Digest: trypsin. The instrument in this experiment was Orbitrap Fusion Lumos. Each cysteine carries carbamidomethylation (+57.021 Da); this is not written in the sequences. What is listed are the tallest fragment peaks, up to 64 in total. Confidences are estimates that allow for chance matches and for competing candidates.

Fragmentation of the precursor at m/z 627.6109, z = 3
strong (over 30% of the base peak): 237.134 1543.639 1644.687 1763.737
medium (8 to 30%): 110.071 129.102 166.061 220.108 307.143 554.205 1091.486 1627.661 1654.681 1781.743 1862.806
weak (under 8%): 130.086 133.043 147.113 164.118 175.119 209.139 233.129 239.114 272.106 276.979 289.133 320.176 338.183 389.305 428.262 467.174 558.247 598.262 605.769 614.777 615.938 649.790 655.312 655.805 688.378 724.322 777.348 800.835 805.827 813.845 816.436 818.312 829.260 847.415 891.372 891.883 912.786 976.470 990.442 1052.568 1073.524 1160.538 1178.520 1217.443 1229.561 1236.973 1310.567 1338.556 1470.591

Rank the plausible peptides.
VHTGLRPYQCDSCCK - 0.99

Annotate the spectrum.
110.071 imm(H) | 129.102 y1-H2O+ | 130.086 y1-NH3+ | 133.043 imm(C(cam)) | 147.113 y1+ | 209.139 a2+ | 237.134 b2+ | 239.114 int. HT | 289.133 y2-H2O+ | 307.143 y2+ | 320.176 b3-H2O+ | 338.183 b3+ | 428.262 int. TGLR | 467.174 y3+ | 554.205 y4+ | 655.312 b11-H2O++ | 655.805 b11-NH3++ | 813.845 y13-H2O++ | 829.260 y6+ | 891.372 y14++ | 1052.568 b9+ | 1217.443 y9+ | 1543.639 y12+ | 1627.661 y13-NH3+ | 1644.687 y13+ | 1763.737 y14-H2O+ | 1781.743 y14+

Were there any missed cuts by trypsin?
No missed cleavages.

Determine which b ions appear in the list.
b2, b3 and b9.

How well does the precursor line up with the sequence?
The calculated m/z equals 627.6115; accordingly, the error equals -1.0 ppm.